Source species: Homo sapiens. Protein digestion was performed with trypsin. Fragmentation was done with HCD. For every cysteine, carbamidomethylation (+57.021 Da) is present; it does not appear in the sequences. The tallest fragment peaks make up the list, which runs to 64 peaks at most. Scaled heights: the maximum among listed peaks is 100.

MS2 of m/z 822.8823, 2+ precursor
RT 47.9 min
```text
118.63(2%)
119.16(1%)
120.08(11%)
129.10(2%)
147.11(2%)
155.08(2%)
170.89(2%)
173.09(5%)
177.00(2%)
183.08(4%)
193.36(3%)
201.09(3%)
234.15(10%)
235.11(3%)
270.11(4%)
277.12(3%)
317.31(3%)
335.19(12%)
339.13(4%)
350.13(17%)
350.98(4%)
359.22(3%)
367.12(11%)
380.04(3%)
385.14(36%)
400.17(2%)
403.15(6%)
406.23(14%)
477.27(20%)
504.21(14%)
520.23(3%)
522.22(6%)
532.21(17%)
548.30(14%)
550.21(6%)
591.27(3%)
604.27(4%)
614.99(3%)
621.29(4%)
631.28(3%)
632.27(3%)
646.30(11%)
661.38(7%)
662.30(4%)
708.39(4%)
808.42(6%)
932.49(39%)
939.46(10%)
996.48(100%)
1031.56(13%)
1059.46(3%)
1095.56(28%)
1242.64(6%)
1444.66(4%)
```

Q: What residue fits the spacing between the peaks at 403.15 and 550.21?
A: The residue matching the gap of 147.06 is phenylalanine (F), residue mass 147.07.

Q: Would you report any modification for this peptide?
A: Yes. What should be reported: oxidation on M9.

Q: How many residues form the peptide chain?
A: 16 residues long.

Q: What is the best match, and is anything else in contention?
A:
- EASDFVGMM[+15.9949]LAAATSK, probability 95%

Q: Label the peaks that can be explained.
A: 120.08 = F immonium, 129.10 = y1-H2O, 147.11 = y1, 173.09 = a2, 183.08 = b2-H2O, 201.09 = b2, 234.15 = y2, 270.11 = b3-H2O, 335.19 = y3, 350.13 = int. SDF, 385.14 = b4-H2O, 403.15 = b4, 406.23 = y4, 477.27 = y5, 522.22 = a5, 532.21 = b5-H2O, 548.30 = y6, 550.21 = b5, 631.28 = b6-H2O, 661.38 = y7, 808.42 = y8, 932.49 = y10-CH4SO, 939.46 = y9, 996.48 = y10, 1031.56 = y11-CH4SO, 1095.56 = y11, 1242.64 = y12, 1444.66 = y14

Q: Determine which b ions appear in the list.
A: b2, b4 and b5.

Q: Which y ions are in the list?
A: y1, y2, y3, y4, y5, y6, y7, y8, y9, y10, y11, y12 and y14.